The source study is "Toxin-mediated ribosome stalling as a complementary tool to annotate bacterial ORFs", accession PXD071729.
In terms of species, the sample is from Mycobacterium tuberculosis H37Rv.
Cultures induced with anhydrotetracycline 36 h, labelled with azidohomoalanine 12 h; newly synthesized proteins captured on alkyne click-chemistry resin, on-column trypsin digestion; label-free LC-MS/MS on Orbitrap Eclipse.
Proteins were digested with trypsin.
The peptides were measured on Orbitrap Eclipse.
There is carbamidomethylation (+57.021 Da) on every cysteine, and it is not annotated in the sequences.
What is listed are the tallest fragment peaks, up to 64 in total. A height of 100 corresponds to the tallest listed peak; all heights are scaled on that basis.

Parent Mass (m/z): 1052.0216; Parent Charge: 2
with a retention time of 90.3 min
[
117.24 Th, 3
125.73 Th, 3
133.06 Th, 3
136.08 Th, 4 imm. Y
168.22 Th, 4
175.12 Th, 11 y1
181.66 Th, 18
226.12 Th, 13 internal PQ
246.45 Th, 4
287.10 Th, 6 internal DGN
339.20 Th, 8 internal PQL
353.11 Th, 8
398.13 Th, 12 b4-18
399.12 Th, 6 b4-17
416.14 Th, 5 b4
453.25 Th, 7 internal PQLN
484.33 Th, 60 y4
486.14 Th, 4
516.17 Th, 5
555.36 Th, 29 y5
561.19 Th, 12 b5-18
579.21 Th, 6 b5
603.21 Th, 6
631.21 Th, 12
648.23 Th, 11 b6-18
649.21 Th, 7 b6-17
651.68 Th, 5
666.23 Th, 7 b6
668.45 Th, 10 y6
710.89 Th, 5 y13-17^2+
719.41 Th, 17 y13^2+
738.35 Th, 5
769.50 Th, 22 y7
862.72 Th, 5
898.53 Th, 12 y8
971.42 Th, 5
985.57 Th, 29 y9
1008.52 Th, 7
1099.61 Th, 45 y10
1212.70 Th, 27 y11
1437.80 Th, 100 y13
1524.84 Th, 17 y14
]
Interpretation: EDGNYSPQLNSETLAPVLR
Assignment confidence: 99%
Mods: none
Molecular formula: C90H143N25O33
Precursor mass error: +0.3 ppm
Cleavages seen: 12 of 18
Protein: Esterase Rv0045c (Rv0045c, I6XU97)
Species: Mycobacterium tuberculosis
Neutral mass: 2102.029 Da
Order taken from the database: E1-N4, P7-Q8, P16-L18